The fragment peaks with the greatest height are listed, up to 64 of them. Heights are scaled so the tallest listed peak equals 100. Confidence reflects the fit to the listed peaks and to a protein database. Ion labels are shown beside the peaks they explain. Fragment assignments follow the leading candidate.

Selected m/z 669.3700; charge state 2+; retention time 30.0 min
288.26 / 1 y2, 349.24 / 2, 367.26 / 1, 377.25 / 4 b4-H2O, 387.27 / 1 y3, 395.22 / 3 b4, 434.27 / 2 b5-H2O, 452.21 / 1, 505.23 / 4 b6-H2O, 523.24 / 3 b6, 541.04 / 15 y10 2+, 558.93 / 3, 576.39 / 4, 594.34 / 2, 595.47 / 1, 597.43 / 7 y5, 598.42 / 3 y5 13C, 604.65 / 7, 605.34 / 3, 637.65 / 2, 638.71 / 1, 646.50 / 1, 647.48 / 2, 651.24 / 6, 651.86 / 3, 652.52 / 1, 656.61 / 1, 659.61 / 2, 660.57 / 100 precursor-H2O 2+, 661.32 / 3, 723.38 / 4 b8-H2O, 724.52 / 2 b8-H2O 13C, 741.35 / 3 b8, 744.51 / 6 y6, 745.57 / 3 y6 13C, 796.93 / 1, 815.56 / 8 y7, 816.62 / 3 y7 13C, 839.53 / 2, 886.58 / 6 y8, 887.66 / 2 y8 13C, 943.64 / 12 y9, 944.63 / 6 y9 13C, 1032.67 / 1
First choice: EGAHGAAFPLVIR
How sure: 0.99
Molecular formula: C61H96N18O16
Calculated mass: 1336.7252 Da
Precursor mass error: +0.2 ppm
Matched intensity: 79%
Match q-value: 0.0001
Protein match: Pentacotripeptide-repeat region of PRORP domain-containing protein (Tb03.26J7.930, Q580I7)
Position in protein: 514-526
Taxon: Trypanosoma brucei
Neutral mass: 1336.725 Da
Stretches of unproven order: E1-A3, P9-L10, I12-R13

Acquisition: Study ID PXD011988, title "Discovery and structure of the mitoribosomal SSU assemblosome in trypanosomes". Sample species: Trypanosoma brucei brucei TREU927. Conditions of this sample: strain: TREU927; material: affinity-purified mitoribosomal small subunit assembly intermediate. Peptides were generated by digestion with trypsin. Acquisition was done on LTQ Orbitrap Elite. Fragment masses are of low resolution, good to about 0.5 m/z.